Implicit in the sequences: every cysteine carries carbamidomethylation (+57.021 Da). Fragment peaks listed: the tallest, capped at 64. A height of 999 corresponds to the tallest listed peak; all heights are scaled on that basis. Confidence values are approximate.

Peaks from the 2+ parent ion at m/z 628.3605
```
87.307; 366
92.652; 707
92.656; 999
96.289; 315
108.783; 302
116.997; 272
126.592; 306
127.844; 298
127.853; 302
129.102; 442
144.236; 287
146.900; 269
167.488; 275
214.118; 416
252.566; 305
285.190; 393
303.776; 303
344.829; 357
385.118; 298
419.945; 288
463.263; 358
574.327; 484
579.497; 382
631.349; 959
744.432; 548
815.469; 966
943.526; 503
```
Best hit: VGGVQALGGTGALR
ID confidence: 0.90
Mods: none
Formula: C53H94N18O17
Calculated monoisotopic mass: 1254.7044 Da
Mass error: +1.6 ppm
Share of listed intensity explained: 40%
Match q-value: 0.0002
From protein: Aspartate aminotransferase (GOT1, A0A671WT87)
Position in protein: 102-115
Species: Sparus aurata
Stretches of unproven order: V1-G3, G9-R14
Peak assignments: 129.10 a2; 214.12 b3; 463.26 y10-H2O(2+); 574.33 y6; 631.35 y7; 744.43 y8; 815.47 y9; 943.53 y10

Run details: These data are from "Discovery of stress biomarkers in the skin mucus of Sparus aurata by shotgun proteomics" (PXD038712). Sample source (organism): Sparus aurata. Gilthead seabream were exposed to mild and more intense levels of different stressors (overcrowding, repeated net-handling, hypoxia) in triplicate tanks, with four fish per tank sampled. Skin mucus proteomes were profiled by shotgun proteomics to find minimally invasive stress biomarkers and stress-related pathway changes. Sample details: material: skin mucus; treatment: hypoxia. For digestion, trypsin was used. Instrument = Q Exactive.